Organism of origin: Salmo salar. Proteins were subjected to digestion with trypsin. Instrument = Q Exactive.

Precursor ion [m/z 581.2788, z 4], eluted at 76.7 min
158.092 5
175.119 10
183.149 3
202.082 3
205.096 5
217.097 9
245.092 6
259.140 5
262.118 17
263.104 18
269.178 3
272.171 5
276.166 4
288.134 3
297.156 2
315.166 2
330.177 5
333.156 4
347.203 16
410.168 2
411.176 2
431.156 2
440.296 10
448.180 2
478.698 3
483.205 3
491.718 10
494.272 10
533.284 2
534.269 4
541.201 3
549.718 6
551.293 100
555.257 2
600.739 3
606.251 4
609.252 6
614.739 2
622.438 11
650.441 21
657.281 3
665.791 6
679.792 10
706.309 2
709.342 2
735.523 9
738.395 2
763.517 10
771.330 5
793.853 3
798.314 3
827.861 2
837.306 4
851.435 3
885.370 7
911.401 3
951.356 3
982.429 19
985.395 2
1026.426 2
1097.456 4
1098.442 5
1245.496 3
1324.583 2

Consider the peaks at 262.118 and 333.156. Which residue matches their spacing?
They sit 71.038 apart, and that matches alanine (A) (residue mass 71.037).

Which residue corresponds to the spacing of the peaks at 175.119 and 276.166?
The gap amounts to 101.047; the matching residue is threonine (T) at residue mass 101.048.

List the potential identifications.
FNADSDSSHHFILNSVGFATR (high, 99%)

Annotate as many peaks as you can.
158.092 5 y1-NH3
175.119 10 y1
183.149 3 ?
202.082 3 internal-NS
205.096 5 internal-GF
217.097 9 ?
245.092 6 b2-NH3
259.140 5 y2-NH3
262.118 17 b2
263.104 18 ?
269.178 3 ?
272.171 5 ?
276.166 4 y2
288.134 3 ?
297.156 2 internal-LNS-H2O
315.166 2 internal-LNS
330.177 5 y3-NH3
333.156 4 b3
347.203 16 y3
410.168 2 ?
411.176 2 ?
431.156 2 b4-NH3
440.296 10 ?
448.180 2 b4
478.698 3 ?
483.205 3 ?
491.718 10 ?
494.272 10 y4
533.284 2 y5-H2O
534.269 4 y5-NH3
541.201 3 b10-NH3++
549.718 6 b10++
551.293 100 y5
555.257 2 ?
600.739 3 ?
606.251 4 ?
609.252 6 ?
614.739 2 b11-NH3++
622.438 11 ?
650.441 21 ?
657.281 3 ?
665.791 6 ?
679.792 10 b12++
706.309 2 ?
709.342 2 ?
735.523 9 ?
738.395 2 ?
763.517 10 ?
771.330 5 ?
793.853 3 ?
798.314 3 ?
827.861 2 b15-H2O++
837.306 4 ?
851.435 3 y8
885.370 7 ?
911.401 3 ?
951.356 3 ?
982.429 19 ?
985.395 2 ?
1026.426 2 ?
1097.456 4 ?
1098.442 5 ?
1245.496 3 b11
1324.583 2 ?

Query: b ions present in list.
b2, b3, b4, b10, b11 and b12.